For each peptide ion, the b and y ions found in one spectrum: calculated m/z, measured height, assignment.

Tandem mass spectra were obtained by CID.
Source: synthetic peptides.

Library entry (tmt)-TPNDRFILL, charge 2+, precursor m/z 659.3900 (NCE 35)
245.186 (0.06) <y2>
331.218 (0.45) <b1>
388.737 (0.03) <y6++>
407.224 (0.24) <b5++>
480.759 (0.18) <b6++>
537.301 (0.61) <b7++>
542.314 (0.09) <b3>
593.843 (1.00) <b8++>
776.466 (0.03) <y6>
960.510 (0.03) <b6>
987.562 (0.91) <y8>
1073.594 (0.06) <b7>

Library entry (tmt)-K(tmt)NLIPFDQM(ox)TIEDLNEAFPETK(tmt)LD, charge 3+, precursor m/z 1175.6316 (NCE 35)
407.781 (0.02) <b3++>
464.323 (0.07) <b4++>
539.803 (0.01) <y7++>
586.384 (0.01) <b6++>
587.428 (0.03) <b1>
604.387 (0.02) <y3>
643.897 (0.26) <b7++>
701.471 (0.04) <b2>
705.434 (0.06) <y4>
707.927 (0.03) <b8++>
781.444 (0.04) <b9++>
814.555 (0.12) <b3>
831.968 (0.06) <b10++>
834.477 (0.03) <y5>
875.441 (0.02) <y13++>
888.510 (0.11) <b11++>
927.639 (0.60) <b4>
931.530 (1.00) <y6>
953.031 (0.14) <b12++>
1010.545 (0.45) <b13++>
1067.087 (0.20) <b14++>
1078.598 (0.40) <y7>
1120.054 (0.03) <y17++>
1124.108 (0.11) <b15++>
1149.635 (0.25) <y8>
1188.630 (0.13) <b16++>
1224.148 (0.48) <b17++>
1278.678 (0.11) <y9>
1286.787 (0.18) <b7>
1297.682 (0.68) <b18++>
1299.628 (0.10) <y20++>
1356.170 (0.02) <y21++>
1392.721 (0.18) <y10>
1410.730 (0.03) <b20++>
1414.846 (0.02) <b8>
1461.254 (0.01) <b21++>
1505.805 (0.10) <y11>
1561.881 (0.02) <b9>
1620.832 (0.07) <y12>
1749.874 (0.06) <y13>
1776.013 (0.01) <b11>

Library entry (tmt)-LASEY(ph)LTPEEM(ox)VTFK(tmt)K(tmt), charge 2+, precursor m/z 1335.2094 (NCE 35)
376.276 (0.03) <y1>
414.291 (0.09) <b2>
501.323 (0.07) <b3>
630.366 (0.21) <b4>
733.534 (0.36) <y2>
791.949 (0.06) <y9++>
842.473 (0.01) <y10++>
873.396 (0.16) <b5>
880.602 (0.24) <y3>
981.650 (0.33) <y4>
986.480 (0.30) <b6>
1020.530 (0.03) <y12++>
1080.718 (0.15) <y5>
1085.051 (0.05) <y13++>
1087.527 (0.42) <b7>
1128.567 (0.06) <y14++>
1147.575 (0.11) <b15++>
1164.086 (0.26) <y15++>
1184.580 (0.02) <b8>
1227.754 (0.17) <y6>
1313.623 (0.20) <b9>
1356.796 (0.14) <y7>
1442.665 (0.14) <b10>
1485.839 (0.03) <y8>
1582.891 (1.00) <y9>
1589.701 (0.04) <b11>
1683.939 (0.22) <y10>
1688.769 (0.09) <b12>
1789.817 (0.01) <b13>
1797.023 (0.07) <y11>
1936.885 (0.03) <b14>

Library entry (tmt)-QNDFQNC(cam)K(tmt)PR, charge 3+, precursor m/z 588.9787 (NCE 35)
175.119 (0.07) <y1>
272.172 (0.24) <y2>
315.218 (0.06) <y3++>
358.229 (0.47) <b1>
395.234 (0.36) <y4++>
452.255 (0.21) <y5++>
472.272 (0.65) <b2>
516.285 (0.28) <y6++>
587.299 (0.01) <b3>
629.430 (0.12) <y3>
647.332 (0.17) <y8++>
704.354 (0.52) <y9++>
734.367 (0.38) <b4>
747.382 (1.00) <b8++>
789.460 (0.19) <y4>
795.909 (0.68) <b9++>
862.426 (0.20) <b5>
903.503 (0.23) <y5>
976.469 (0.10) <b6>
1031.562 (0.04) <y6>
1136.499 (0.06) <b7>
1178.630 (0.04) <y7>
1407.700 (0.02) <y9>

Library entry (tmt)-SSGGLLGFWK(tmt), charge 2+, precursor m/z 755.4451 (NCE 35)
317.202 (0.11) <b1>
376.276 (0.44) <y1>
404.234 (0.10) <b2>
461.256 (0.09) <b3>
518.277 (0.35) <b4>
562.355 (0.60) <y2>
631.361 (0.78) <b5>
709.423 (0.27) <y3>
744.445 (0.25) <b6>
766.445 (1.00) <y4>
801.467 (0.41) <b7>
879.529 (0.62) <y5>
948.535 (0.53) <b8>
992.613 (0.13) <y6>
1049.635 (0.15) <y7>
1106.656 (0.36) <y8>
1134.615 (0.26) <b9>
1193.688 (0.32) <y9>

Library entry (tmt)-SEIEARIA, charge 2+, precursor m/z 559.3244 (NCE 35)
203.139 (0.02) <y2>
317.202 (0.04) <b1>
359.240 (0.04) <y3>
430.277 (0.95) <y4>
446.245 (0.29) <b2>
458.258 (0.88) <b6++>
514.801 (0.20) <b7++>
672.404 (0.14) <y6>
688.371 (1.00) <b4>
759.409 (0.09) <b5>
801.446 (0.05) <y7>

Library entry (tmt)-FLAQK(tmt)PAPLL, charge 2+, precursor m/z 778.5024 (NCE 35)
342.239 (0.11) <y3>
377.239 (0.13) <b1>
413.276 (0.01) <y4>
490.323 (0.13) <b2>
510.329 (0.19) <y5>
523.842 (0.39) <b5++>
533.845 (0.01) <y8++>
561.360 (0.12) <b3>
572.368 (0.08) <b6++>
607.887 (1.00) <b7++>
656.413 (0.06) <b8++>
689.418 (0.13) <b4>
712.955 (0.90) <b9++>
867.586 (0.12) <y6>
995.645 (0.07) <y7>
1046.676 (0.32) <b5>
1066.682 (0.16) <y8>
1179.766 (0.11) <y9>
1214.766 (0.13) <b7>

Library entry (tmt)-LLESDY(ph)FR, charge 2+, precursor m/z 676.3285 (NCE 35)
322.187 (0.03) <y2>
343.254 (0.31) <b1>
456.338 (0.27) <b2>
505.205 (0.01) <y7++>
565.217 (0.89) <y3>
585.381 (0.48) <b3>
767.276 (0.47) <y5>
787.440 (1.00) <b5>
896.319 (0.09) <y6>
1009.403 (0.42) <y7>
1030.470 (0.18) <b6>
1177.538 (0.23) <b7>

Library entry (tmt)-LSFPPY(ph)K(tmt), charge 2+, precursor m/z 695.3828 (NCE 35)
343.254 (0.11) <b1>
376.276 (0.03) <y1>
407.209 (0.02) <y4++>
430.286 (0.16) <b2>
577.355 (0.60) <b3>
619.305 (0.04) <y2>
674.407 (0.01) <b4>
716.358 (0.05) <y3>
771.460 (0.02) <b5>
813.411 (1.00) <y4>
960.479 (0.10) <y5>
1014.490 (0.01) <b6>
1047.511 (0.10) <y6>

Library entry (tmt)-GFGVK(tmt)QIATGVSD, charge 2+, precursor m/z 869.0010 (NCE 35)
287.192 (0.01) <b1>
434.260 (0.03) <b2>
478.214 (0.01) <y5>
491.282 (0.04) <b3>
538.337 (0.31) <b6++>
590.350 (0.04) <b4>
594.879 (0.31) <b7++>
630.397 (0.50) <b8++>
680.921 (0.29) <b9++>
709.432 (1.00) <b10++>
758.966 (0.97) <b11++>
790.394 (0.03) <y8>
802.482 (0.32) <b12++>
947.608 (0.07) <b5>
1075.666 (0.09) <b6>
1147.652 (0.06) <y9>
1188.750 (0.10) <b7>
1246.720 (0.01) <y10>
1259.788 (0.08) <b8>
1303.742 (0.04) <y11>
1360.835 (0.02) <b9>
1450.810 (0.01) <y12>